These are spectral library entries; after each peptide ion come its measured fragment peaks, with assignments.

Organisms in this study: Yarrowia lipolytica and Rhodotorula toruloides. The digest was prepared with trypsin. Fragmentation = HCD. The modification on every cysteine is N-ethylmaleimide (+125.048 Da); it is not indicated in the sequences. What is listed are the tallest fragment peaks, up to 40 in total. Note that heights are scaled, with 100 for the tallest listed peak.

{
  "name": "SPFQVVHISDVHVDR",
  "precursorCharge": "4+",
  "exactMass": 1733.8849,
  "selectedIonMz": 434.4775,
  "MZ": [110.070,120.080,136.075,157.096,165.102,175.118,178.324,185.091,217.134,237.134,263.640,276.135,283.143,290.146,313.174,325.151,359.853,385.197,389.214,390.210,412.721,412.972,414.204,462.910,470.747,512.266,517.608,526.273,529.275,539.278,549.958,556.281,557.276,588.813,625.345,638.347,720.345,755.372,827.406,940.488],
  "rel": [64,79,28,47,15,35,18,17,19,25,55,31,18,15,100,19,18,22,43,20,97,34,30,34,24,29,42,26,20,64,16,30,23,26,17,34,16,72,46,31],
  "annotation": ["Imm-H","Imm-F","","a2","","y1","","b2","","internal VH","y4++","internal FQ","","y2","y5++","","y9+++","","y3","","y14++++","y14++++ isotope","y7++","","y8++","","y13+++","y4","","y9++","y14+++","","","y10++","y5","y11++","","","y7","y8"]
}
Chance of being right: 0.99

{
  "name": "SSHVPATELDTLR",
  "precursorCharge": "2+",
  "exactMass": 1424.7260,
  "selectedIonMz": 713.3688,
  "MZ": [110.070,112.834,112.844,175.118,178.316,209.139,237.134,264.109,276.108,294.119,312.088,312.130,352.163,383.204,389.251,393.192,411.199,617.369,626.340,704.366,918.498,997.539,1015.285,1015.548,1114.618],
  "rel": [3,2,1,1,2,2,4,2,2,7,1,33,1,7,2,1,27,1,2,2,1,2,1,100,8],
  "annotation": ["Imm-H","","","y1","","internal HV-CO","internal HV","","","b3-H2O","","b3","","a4","y3","b4-H2O","b4","y5","y11++","p-H2O++","y8","y9-H2O","","y9","y10"]
}
Chance of being right: 0.99